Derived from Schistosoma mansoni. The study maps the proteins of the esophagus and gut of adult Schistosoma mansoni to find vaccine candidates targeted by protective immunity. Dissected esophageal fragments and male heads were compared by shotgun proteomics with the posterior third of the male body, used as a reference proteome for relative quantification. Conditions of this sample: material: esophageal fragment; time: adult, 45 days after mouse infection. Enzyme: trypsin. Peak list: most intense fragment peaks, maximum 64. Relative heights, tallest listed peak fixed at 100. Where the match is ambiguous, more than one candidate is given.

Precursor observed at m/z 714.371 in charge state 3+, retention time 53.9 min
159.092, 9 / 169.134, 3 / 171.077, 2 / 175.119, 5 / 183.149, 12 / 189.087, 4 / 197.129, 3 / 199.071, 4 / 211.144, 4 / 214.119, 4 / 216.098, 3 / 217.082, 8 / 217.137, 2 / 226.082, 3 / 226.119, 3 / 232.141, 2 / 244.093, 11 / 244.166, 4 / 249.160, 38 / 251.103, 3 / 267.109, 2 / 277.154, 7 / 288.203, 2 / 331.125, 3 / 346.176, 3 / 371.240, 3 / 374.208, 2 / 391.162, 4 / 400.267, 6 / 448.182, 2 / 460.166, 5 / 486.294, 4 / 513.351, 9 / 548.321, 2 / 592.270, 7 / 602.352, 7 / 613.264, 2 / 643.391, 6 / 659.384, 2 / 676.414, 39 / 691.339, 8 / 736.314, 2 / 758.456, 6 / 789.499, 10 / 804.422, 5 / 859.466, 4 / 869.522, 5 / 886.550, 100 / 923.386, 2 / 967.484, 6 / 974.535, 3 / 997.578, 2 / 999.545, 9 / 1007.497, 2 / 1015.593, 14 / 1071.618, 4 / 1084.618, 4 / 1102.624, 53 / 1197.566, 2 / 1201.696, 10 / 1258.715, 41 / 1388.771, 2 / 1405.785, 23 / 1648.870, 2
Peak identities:
- 244.166: y2
- 400.267: y3
- 513.351: y4
- 676.414: y5
- 789.499: y6
- 886.550: y7
- 1015.593: y8
- 1102.624: y9
- 1201.696: y10
- 1258.715: y11
- 1405.785: y12
- 1648.870: y14
- 277.154: b2
- 736.314: b6
- 659.384: y5-NH3
- 869.522: y7-NH3
- 997.578: y8-H2O
- 1084.618: y9-H2O
- 346.176: b3-H2O
- 923.386: b8-NH3
- 249.160: a2
- 183.149: PI-CO internal
- 189.087: SE-CO internal
- 199.071: SE-H2O internal
- 211.144: PI internal
- 216.098: EN-CO internal
- 217.082: SE internal
- 226.082: EN-H2O internal
- 244.093: EN internal
- 251.103: YS internal
- 331.125: SEN internal
- 374.208: PIY internal
- 391.162: NEF internal
- 448.182: NEFG internal
- 460.166: SENE internal
- 643.391: PIYLR internal
Top hit: LYSENEFGVSEPIYLRPK, 99%
Molecular formula: C99H149N23O30
Share of listed intensity explained: 80%
Bonds covered: 13 of 17
Neutral mass: 2140.091 Da
Stretches of unproven order: L1-Y2, S3-E4, N5-E6, P17-K18